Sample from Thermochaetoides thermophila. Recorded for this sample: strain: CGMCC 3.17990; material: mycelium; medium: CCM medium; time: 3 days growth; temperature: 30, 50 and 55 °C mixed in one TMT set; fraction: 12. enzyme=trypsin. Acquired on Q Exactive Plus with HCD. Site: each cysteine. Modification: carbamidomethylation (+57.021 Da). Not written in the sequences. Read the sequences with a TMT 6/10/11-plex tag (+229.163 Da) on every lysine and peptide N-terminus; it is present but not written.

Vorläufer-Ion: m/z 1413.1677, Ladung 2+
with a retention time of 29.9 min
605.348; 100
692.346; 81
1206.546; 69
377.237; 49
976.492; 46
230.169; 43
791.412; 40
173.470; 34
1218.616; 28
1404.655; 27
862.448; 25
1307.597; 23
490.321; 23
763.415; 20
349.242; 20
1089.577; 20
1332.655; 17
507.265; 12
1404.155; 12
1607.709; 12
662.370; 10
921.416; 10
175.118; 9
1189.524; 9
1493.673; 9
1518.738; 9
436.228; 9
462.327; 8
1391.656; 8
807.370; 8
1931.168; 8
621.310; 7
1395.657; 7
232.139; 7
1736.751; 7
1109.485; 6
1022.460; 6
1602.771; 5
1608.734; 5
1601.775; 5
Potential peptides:
* FIN(deam)GEANIENWTPSTNDANAGFGR (confidence 99%)
Molecular formula: C120[13C]4H182N33[15N]O42
Theoretical neutral mass: 2824.3255 Da
Share of listed intensity explained: 93%
Backbone bonds with an ion: 22 of 23
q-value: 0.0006
Residues the ladder does not order: G21-F22
Peak assignments:
605.348; 100 b3
692.346; 81 y7
1206.546; 69 y12
377.237; 49 b1
976.492; 46 b7
230.169; 43 intact tag
791.412; 40 b5
173.470; 34 ?
1218.616; 28 b9
1404.655; 27 precursor-NH3++
862.448; 25 b6
1307.597; 23 y13
490.321; 23 b2
763.415; 20 a5
349.242; 20 a1
1089.577; 20 b8
1332.655; 17 b10
507.265; 12 y5
1404.155; 12 precursor-H2O++
1607.709; 12 y15
662.370; 10 b4
921.416; 10 y9
175.118; 9 y1
1189.524; 9 y12-NH3
1493.673; 9 y14
1518.738; 9 b11
436.228; 9 y4
462.327; 8 a2
1391.656; 8 ?
807.370; 8 y8
1931.168; 8 ?
621.310; 7 y6
1395.657; 7 ?
232.139; 7 y2
1736.751; 7 y16
1109.485; 6 y11
1022.460; 6 y10
1602.771; 5 b12-NH3
1608.734; 5 ?
1601.775; 5 b12-H2O